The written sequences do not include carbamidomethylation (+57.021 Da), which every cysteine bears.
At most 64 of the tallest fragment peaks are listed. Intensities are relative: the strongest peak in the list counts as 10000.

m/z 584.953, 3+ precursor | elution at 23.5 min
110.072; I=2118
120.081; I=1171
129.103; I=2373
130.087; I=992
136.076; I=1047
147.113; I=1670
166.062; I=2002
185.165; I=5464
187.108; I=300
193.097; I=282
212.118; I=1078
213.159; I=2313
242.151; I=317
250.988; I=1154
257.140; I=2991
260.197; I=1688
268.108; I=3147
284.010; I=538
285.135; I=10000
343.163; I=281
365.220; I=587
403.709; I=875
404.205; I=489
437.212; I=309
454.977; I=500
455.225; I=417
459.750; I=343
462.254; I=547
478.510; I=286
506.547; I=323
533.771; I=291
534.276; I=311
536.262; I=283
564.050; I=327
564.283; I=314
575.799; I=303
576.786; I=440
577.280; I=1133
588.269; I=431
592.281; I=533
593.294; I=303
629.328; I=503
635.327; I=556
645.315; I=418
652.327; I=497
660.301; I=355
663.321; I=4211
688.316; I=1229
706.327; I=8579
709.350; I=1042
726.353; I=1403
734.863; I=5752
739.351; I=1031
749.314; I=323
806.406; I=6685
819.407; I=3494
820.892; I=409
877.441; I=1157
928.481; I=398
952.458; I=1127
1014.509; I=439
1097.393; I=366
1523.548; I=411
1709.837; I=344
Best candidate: FHPDKNHAPGATDAFK
Estimated confidence: confident
Also possible: none
Theoretical neutral mass: 1751.8380 Da
Intensity explained: 50%
Backbone bonds with an ion: 8 of 15
From protein: DnaJ homolog subfamily B member 14 (DNAJB14, Q8TBM8)
Position in protein: 135-150
Residues the ladder does not order: F1-H2, P3-N6, A11-D13, A14-F15
What each peak is: y1 (147.113), y3 (365.220), y6 (652.327), y7 (709.350), y8 (806.406), y8++ (403.709), y9 (877.441), y10 (1014.509), y14++ (734.863), b2 (285.135), b6 (739.351), y1-H2O (129.103), y1-NH3 (130.087), y14-NH3++ (726.353), a2 (257.140), int(PDKN) (455.225), int(PDKNH) (592.281), int(PDKNHA) (663.321), H immonium (110.072), F immonium (120.081)

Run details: Biological source: Homo sapiens. For digestion, trypsin was used. Fragmentation mode: HCD.